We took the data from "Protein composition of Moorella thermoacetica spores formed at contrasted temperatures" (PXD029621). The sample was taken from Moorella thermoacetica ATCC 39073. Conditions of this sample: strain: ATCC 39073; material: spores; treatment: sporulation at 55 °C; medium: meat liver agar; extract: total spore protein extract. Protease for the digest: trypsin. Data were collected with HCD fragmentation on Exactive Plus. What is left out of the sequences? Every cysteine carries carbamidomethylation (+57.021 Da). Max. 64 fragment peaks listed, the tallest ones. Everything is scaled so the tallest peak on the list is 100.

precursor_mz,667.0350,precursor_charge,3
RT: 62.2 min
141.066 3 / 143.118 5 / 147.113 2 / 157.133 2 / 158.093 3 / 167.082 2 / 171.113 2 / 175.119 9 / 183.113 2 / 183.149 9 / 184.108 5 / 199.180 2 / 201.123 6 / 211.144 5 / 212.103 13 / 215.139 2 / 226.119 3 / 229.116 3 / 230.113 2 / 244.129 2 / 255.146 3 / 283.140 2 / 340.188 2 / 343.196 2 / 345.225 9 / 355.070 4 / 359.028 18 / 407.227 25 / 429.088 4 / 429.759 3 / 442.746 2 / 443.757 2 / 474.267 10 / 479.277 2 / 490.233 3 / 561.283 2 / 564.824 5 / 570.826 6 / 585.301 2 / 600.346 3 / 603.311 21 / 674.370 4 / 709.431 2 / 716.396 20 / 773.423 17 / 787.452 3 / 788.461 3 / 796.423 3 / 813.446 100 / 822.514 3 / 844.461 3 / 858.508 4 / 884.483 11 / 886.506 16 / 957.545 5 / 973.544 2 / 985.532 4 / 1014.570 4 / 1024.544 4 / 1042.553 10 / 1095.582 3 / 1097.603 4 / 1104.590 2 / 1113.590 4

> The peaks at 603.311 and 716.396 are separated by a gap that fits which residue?
A difference of 113.085 is observed; it matches leucine or isoleucine (L/I), residue mass 113.084.

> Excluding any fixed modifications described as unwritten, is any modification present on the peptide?
Yes, record oxidation on M4.

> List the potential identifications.
DKVM[+15.9949]LLGIAGTAPLEEGIR
Estimated confidence: almost certain, 99%

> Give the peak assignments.
813.446 is y(7), 407.227 is y(7)++, 603.311 is b(5), 716.396 is b(6), 773.423 is b(7), 886.506 is b(8), 212.103 is int(AGT-H2O), 884.483 is y(8), 1042.553 is y(10), 474.267 is y(4), 183.149 is int(PL-CO), 345.225 is y(3), 175.119 is y(1), 143.118 is int(LG-CO), 211.144 is int(PL), 957.545 is b(9), 985.532 is y(9), 1097.603 is b(11)-H2O, 1113.590 is y(11), 858.508 is a(8), 1014.570 is b(10), 1024.544 is y(10)-H2O, 1095.582 is y(11)-H2O, 796.423 is y(7)-NH3, 226.119 is b(2)-H2O, 158.093 is y(1)-NH3, 822.514 is b(8)-CH4SO, 490.233 is b(4), 230.113 is int(AGT), 442.746 is y(8)++, 340.188 is int(PLE), 171.113 is int(LG), 244.129 is b(2), 443.757 is b(8)++, 343.196 is b(3), 479.277 is b(9)++, 585.301 is b(5)-H2O

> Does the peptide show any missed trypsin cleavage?
n = 1; after K2.

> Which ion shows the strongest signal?
The ion y(7) accounts for m/z 813.446: the last 7 residues (PLEEGIR), charge 1+.

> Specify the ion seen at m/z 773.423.
That's b(7) at m/z 773.423, in other words the first 7 residues (DKVMLLG), charge 1+.

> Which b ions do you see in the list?
b2, b3, b4, b5, b6, b7, b8, b9 and b10.